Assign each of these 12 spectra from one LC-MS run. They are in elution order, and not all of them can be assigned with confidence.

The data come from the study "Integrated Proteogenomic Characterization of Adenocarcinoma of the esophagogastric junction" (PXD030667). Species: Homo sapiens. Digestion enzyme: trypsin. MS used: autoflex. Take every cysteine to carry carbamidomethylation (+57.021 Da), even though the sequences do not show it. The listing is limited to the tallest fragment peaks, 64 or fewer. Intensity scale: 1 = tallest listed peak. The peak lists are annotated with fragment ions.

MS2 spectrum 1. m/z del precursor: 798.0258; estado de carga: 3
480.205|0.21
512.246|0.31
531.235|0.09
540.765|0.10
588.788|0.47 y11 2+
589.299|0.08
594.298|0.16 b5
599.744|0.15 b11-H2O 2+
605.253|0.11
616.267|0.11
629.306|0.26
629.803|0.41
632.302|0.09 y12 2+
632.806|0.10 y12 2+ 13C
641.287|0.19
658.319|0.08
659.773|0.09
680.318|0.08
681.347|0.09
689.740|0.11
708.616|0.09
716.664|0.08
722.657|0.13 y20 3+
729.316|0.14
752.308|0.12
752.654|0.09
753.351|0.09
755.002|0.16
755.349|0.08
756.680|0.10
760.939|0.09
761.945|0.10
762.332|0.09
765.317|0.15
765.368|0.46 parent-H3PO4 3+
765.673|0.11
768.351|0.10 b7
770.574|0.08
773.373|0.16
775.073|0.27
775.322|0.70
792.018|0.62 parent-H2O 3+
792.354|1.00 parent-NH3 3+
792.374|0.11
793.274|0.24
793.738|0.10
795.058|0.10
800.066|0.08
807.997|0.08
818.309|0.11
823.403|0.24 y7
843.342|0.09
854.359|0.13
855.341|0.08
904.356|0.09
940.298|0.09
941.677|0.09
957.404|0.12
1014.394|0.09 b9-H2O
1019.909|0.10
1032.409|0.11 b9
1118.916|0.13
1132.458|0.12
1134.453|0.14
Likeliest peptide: EPRPNSSPS[+79.9663]PSPGQASETPHPR
Probability correct: 25%
Also possible: EPRPNSS[+79.9663]PSPSPGQASETPHPR (20%); EPRPNS[+79.9663]SPSPSPGQASETPHPR (10%); something unlisted (45%)
Same sequence; the site is what is uncertain.

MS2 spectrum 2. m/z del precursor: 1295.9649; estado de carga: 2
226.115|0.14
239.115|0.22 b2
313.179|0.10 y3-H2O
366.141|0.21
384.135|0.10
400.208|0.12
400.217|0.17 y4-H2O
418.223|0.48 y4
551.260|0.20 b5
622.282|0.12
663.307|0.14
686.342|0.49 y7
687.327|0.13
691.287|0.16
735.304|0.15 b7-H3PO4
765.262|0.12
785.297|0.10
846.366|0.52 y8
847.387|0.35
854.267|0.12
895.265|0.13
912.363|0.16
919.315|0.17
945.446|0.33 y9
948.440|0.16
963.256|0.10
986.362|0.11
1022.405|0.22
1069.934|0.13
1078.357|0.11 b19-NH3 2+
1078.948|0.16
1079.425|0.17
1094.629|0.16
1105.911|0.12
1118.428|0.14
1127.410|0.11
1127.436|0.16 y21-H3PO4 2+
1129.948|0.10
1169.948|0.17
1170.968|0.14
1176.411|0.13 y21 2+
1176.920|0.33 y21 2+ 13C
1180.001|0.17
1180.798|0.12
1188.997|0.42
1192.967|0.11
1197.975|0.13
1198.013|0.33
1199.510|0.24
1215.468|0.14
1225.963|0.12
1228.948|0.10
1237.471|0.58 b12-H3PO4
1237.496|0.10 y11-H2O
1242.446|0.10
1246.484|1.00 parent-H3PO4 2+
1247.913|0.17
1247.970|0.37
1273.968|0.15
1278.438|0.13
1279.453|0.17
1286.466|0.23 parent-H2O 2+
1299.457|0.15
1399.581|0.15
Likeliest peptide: HTPNTS[+79.9663]DNEGSDT[+79.9663]EVCGPNSPSK as its M+1 isotope
Probability correct: 35%
Also possible: HTPNTS[+79.9663]DNEGS[+79.9663]DTEVCGPNSPSK as its M+1 isotope (25%); HTPNTSDNEGS[+79.9663]DT[+79.9663]EVCGPNSPSK as its M+1 isotope (20%); something unlisted (20%)
Same sequence; the site is what is uncertain.

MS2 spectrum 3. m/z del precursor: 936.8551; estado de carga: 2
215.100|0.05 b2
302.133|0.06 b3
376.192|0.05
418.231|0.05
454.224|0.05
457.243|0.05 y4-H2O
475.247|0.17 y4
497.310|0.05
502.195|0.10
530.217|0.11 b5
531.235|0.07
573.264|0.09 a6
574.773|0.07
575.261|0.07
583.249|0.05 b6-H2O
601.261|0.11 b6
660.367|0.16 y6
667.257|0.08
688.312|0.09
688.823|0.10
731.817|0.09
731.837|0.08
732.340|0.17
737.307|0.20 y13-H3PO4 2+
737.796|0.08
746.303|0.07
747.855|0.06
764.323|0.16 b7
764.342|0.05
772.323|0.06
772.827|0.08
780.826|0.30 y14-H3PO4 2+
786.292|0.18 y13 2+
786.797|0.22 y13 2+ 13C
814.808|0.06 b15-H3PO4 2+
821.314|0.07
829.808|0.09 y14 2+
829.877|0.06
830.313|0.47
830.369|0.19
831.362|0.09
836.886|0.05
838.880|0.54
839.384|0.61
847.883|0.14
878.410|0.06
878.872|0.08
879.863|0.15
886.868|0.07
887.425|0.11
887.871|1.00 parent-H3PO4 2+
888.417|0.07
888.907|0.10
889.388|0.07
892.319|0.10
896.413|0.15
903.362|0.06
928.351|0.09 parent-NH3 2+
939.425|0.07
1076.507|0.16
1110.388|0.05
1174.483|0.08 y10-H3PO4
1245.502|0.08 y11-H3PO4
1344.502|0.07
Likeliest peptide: VDSPMAYS[+79.9663]S[+79.9663]N[+0.9840]GKVNDK
Probability correct: 70%
Also possible: something unlisted (30%)

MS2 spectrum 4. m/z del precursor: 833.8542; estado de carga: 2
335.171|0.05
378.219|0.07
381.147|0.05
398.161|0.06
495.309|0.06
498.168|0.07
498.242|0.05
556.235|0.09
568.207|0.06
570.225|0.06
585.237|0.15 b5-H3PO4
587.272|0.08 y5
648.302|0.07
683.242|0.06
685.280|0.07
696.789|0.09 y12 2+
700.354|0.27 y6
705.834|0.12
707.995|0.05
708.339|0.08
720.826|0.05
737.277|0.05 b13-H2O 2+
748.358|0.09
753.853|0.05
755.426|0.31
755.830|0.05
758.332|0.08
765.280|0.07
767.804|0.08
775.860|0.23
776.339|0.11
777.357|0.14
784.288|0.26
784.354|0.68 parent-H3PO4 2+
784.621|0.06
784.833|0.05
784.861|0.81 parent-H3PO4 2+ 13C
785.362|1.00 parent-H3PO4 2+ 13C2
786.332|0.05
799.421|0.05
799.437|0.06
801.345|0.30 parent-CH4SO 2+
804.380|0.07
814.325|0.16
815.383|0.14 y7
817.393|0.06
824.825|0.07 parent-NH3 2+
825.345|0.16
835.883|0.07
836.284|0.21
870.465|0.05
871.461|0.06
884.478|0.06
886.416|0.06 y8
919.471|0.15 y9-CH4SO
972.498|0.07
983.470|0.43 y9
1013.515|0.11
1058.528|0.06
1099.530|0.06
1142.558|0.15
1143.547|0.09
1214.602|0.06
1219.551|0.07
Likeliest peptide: WSNS[+79.9663]QPADLAHM[+15.9949]GR as its M+1 isotope
Probability correct: 65%
Also possible: WS[+79.9663]NSQPADLAHM[+15.9949]GR as its M+1 isotope (20%); something unlisted (15%)
Same sequence; the site is what is uncertain.

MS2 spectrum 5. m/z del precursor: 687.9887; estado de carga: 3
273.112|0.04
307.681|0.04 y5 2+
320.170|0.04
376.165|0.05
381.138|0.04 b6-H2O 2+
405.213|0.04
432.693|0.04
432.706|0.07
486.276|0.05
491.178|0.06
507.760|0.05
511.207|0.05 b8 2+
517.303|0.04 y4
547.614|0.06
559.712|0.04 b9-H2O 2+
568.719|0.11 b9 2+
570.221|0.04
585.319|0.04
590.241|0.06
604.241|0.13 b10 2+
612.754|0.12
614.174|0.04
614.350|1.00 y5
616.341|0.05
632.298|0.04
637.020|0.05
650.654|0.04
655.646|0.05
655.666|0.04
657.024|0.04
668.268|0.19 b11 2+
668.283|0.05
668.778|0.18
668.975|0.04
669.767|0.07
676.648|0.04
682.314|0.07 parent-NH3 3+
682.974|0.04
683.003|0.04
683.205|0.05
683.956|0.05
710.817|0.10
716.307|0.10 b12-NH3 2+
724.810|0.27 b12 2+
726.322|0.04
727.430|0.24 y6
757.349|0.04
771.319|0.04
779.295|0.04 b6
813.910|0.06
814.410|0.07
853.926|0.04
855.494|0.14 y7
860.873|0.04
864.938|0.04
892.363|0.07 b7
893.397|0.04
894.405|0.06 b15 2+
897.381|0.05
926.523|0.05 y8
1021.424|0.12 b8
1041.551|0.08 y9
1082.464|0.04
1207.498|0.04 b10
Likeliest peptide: KHS[+79.9663]QSMIEDAQLPLEQK
Probability correct: 50%
Also possible: KHSQS[+79.9663]MIEDAQLPLEQK (45%)
Same sequence; the site is what is uncertain.

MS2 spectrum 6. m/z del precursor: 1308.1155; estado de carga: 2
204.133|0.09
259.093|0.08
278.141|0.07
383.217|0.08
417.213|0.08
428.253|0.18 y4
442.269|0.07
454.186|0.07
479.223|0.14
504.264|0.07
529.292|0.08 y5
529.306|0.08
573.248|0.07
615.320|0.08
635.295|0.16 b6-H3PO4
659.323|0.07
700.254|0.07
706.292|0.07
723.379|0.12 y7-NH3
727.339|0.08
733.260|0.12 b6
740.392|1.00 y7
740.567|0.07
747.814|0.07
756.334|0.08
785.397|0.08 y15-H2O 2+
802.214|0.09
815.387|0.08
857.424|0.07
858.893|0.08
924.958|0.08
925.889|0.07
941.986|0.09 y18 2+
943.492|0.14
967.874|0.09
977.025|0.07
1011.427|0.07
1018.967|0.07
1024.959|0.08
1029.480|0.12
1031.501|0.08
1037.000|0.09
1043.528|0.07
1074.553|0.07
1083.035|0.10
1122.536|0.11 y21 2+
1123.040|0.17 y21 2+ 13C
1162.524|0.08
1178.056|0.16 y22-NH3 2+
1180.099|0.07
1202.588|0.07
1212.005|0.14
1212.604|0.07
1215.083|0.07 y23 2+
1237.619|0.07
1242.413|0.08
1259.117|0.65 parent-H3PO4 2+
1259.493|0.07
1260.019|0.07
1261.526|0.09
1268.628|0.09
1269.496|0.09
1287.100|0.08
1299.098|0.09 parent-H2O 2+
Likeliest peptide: WGQPPS[+79.9663]PTPVPRPPDADPNTPSPK
Probability correct: 75%
Also possible: something unlisted (25%)

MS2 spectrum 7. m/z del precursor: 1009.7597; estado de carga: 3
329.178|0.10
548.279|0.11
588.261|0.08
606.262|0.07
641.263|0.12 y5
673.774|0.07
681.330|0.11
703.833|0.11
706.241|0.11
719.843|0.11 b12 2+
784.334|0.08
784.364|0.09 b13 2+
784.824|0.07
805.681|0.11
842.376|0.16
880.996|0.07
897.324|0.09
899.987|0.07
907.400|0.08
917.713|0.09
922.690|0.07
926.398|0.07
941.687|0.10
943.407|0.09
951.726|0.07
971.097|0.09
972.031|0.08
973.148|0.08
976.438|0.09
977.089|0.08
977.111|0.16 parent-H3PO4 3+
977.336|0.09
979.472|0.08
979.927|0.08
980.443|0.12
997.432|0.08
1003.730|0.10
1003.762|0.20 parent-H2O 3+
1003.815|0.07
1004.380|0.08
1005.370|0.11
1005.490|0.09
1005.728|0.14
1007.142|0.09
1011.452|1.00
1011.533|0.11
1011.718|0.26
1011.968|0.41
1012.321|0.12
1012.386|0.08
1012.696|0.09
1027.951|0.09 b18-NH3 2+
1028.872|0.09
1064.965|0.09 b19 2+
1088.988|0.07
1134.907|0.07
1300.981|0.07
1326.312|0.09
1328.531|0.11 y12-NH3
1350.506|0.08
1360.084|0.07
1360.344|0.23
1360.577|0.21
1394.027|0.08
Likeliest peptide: AELHDELEKEPFEDGFANGEEST[+79.9663]PTR
Probability correct: 25%
Also possible: AELHDELEKEPFEDGFANGEES[+79.9663]TPTR (20%); AELHDELEKEPFEDGFANGEESTPT[+79.9663]R (10%); something unlisted (45%)
Same sequence; the site is what is uncertain.

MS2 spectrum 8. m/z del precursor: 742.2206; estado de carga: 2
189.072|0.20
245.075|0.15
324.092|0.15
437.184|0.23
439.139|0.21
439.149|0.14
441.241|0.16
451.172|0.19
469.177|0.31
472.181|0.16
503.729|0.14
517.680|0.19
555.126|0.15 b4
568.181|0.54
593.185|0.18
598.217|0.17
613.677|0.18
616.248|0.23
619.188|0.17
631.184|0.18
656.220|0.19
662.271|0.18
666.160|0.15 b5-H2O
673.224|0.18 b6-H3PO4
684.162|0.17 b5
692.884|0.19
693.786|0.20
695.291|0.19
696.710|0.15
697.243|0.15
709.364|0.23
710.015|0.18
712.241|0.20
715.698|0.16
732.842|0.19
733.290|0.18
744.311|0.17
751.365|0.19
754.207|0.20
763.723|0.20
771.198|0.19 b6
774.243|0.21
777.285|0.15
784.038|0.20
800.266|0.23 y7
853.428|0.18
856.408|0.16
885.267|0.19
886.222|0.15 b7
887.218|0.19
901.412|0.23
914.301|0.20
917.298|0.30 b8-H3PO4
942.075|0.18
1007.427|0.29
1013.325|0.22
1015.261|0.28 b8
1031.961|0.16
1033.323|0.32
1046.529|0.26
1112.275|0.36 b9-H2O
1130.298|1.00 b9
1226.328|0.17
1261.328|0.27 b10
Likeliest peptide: EES[+79.9663]EESDEDMGF
Probability correct: 98%

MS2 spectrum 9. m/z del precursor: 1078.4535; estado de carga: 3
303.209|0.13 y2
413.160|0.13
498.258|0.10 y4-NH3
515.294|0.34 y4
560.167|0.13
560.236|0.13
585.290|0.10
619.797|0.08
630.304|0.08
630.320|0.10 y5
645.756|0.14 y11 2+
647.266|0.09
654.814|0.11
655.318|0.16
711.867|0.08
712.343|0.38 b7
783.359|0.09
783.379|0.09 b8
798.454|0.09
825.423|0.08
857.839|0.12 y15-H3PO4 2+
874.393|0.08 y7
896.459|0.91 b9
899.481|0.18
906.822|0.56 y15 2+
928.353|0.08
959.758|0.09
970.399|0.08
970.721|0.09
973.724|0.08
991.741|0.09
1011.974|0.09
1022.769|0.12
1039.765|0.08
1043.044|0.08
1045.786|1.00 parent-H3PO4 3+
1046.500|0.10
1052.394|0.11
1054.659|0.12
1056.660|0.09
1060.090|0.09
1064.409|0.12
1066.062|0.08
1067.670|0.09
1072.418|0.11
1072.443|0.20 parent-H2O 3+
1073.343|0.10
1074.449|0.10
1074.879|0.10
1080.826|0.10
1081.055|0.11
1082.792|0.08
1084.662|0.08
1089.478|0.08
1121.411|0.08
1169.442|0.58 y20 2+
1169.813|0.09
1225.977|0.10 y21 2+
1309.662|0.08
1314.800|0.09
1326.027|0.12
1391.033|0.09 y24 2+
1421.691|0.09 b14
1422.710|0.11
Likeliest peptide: APGVQMQAIPEDAIPEES[+79.9663]GDEDEDDPDKR
Probability correct: 90%

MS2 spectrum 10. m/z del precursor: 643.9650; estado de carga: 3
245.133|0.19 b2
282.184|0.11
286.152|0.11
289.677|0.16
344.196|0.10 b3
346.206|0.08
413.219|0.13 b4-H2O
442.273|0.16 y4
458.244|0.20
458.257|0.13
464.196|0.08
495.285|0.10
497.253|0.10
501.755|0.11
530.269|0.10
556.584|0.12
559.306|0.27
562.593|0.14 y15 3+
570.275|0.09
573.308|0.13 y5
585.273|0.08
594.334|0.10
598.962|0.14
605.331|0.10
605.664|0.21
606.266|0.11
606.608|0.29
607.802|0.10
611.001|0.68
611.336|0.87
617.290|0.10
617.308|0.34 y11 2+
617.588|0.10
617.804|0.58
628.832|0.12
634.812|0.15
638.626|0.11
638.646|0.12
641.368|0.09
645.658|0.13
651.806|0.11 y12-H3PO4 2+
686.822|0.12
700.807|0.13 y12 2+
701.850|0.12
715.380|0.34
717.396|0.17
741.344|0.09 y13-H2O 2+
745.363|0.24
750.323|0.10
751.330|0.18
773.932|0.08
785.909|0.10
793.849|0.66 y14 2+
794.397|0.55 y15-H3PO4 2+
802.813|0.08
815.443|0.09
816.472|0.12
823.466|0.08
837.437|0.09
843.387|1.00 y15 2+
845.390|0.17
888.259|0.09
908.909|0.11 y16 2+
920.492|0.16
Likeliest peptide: IMVSVS[+79.9663]PPEEHAMPIGR
Probability correct: 80%
Also possible: something unlisted (20%)

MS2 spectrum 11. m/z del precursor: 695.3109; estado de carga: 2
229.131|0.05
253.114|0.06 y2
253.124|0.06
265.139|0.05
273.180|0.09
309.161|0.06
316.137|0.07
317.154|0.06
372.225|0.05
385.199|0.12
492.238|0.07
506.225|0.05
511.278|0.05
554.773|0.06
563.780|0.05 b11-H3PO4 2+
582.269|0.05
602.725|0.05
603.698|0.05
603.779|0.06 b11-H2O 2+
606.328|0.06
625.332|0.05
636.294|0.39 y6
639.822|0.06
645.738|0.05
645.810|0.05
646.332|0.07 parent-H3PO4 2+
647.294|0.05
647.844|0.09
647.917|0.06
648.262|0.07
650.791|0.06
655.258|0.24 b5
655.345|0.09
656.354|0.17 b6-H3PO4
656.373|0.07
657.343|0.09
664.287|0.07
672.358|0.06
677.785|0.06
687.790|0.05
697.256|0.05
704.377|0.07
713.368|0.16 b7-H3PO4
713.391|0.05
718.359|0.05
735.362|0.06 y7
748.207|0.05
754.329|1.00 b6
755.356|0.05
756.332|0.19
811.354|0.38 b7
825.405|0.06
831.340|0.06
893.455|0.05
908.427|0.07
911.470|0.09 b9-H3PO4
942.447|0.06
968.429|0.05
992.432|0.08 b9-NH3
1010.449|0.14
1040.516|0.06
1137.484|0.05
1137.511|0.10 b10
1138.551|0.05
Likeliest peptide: RMS[+79.9663]SLVGPTQSF
Probability correct: 55%
Also possible: RMSS[+79.9663]LVGPTQSF (45%)
Same sequence; the site is what is uncertain.

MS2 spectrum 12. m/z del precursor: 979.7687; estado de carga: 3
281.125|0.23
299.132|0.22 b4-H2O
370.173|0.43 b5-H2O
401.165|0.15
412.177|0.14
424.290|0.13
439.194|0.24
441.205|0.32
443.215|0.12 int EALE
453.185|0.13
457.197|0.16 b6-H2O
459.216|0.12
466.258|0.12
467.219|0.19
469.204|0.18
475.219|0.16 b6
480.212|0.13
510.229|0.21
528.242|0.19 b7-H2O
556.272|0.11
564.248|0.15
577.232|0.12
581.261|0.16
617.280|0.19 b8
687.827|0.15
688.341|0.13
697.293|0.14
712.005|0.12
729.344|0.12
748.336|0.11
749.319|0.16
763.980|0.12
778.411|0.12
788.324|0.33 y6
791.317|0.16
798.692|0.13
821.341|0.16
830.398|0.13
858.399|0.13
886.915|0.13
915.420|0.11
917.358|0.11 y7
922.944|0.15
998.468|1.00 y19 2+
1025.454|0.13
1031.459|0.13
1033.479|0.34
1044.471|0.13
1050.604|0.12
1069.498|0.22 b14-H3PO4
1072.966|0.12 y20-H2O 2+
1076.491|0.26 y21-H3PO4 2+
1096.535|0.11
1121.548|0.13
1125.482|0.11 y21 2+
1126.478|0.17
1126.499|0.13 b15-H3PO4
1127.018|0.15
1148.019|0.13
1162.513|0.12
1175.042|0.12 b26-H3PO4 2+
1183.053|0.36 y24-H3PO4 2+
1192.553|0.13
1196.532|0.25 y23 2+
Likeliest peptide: ASASASAAASS[+79.9663]PAGGGAEALELLEHCGVCR
Probability correct: 70%
Also possible: ASASASAAAS[+79.9663]SPAGGGAEALELLEHCGVCR (20%)
Same sequence; the site is what is uncertain.